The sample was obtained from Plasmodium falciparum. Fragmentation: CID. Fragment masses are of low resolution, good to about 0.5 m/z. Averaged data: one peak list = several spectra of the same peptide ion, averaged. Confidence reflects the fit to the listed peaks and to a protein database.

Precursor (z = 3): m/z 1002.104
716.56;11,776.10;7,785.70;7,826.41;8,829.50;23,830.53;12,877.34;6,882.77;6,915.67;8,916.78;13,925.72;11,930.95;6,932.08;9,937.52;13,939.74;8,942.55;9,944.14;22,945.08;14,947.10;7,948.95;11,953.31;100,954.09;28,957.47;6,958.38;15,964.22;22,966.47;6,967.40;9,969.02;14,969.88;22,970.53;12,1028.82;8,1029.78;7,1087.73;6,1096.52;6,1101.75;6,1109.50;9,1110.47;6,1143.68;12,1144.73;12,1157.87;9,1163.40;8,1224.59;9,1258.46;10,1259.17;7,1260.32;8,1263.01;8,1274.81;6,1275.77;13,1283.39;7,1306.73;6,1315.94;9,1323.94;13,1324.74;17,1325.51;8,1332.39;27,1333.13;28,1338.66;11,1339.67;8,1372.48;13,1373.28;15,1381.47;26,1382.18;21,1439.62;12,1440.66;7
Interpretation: ALS(+79.97)ESFNHMDNINLDNS(+79.97)ILNNMIPK
Match confidence: 60%
Alternative assignments: ALSES(+79.97)FNHMDNINLDNS(+79.97)ILNNMIPK 25%; ALS(+79.97)ES(+79.97)FNHMDNINLDNSILNNMIPK 15%
The doubt is over which residue is modified.
Annotated peaks, taking the likeliest candidate: y(6) (716.56) | y(7) (829.50) | y(7) iso1 (830.53) | y(8) (942.55) | b(8) (966.47) | prec-H3PO4+++ (969.88) | y(9) (1109.50) | y(9) iso1 (1110.47) | b(21)++ (1259.17) | b(22)-H3PO4++ (1275.77) | b(22)++ (1324.74) | b(23)-H3PO4++ (1332.39) | y(11) (1338.66) | y(11) iso1 (1339.67) | b(23)++ (1381.47) | b(12) (1439.62) | b(12) iso1 (1440.66)